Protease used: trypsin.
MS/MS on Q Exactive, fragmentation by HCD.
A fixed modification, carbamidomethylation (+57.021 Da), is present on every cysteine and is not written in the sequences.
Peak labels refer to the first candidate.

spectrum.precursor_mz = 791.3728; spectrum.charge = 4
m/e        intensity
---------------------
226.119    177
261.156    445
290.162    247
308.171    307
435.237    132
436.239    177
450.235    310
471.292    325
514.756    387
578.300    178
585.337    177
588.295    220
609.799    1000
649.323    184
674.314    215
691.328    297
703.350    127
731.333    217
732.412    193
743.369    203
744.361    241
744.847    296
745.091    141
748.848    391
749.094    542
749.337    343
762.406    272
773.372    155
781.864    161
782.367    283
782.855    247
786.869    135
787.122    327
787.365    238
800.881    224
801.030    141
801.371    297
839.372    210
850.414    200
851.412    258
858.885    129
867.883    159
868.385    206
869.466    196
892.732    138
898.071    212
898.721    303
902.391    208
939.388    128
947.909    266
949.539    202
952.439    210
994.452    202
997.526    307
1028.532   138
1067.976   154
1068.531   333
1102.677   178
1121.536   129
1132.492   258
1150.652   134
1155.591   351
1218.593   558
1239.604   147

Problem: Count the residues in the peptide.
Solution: 29 residues in total.

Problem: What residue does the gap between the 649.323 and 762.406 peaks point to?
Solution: For a gap of 113.083, the match is leucine or isoleucine (L/I), with residue mass 113.084.

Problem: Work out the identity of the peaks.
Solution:
y2 +NK	261.156
y4 +PL	471.292
y5 +N	585.337
y6 +F	732.412
y7 +H	869.466
y7++	435.237
y9 +GA	997.526
y11 +SA	1155.591
y11++	578.300
y14++ +GCI	743.369
y15++ +N[Deamidated]	800.881
y16++ +T	851.412
y19++ +GDN	994.452
y20++ +F	1067.976
y21++ +E	1132.492
y22+++ +H	801.030
y26+++	952.439
y27++++ +H	748.848
b3 +GLH	308.171
b6 +GFH	649.323
b7 +I	762.406
b8++ +H	450.235
b9++ +E	514.756
b10++ +F	588.295
b12++ +GD	674.314
b13++ +N	731.333
b14++ +T	781.864
b15++ +N[Deamidated]	839.372
b16++ +G	867.883
b17++ +C	947.909
b25+++	898.071
b3-H2O	290.162
b16-H2O++	858.885
b17-NH3++	939.388
precursor-H2O++++	786.869
precursor-NH3++++	787.122
y27++++ isotope	749.094
b14++ isotope	782.367
y22+++ isotope	801.371
b16++ isotope	868.385

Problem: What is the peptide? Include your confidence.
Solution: GLHGFHIHEFGDNTN[Deamidated]GCISAGAHFNPLNK (0.99)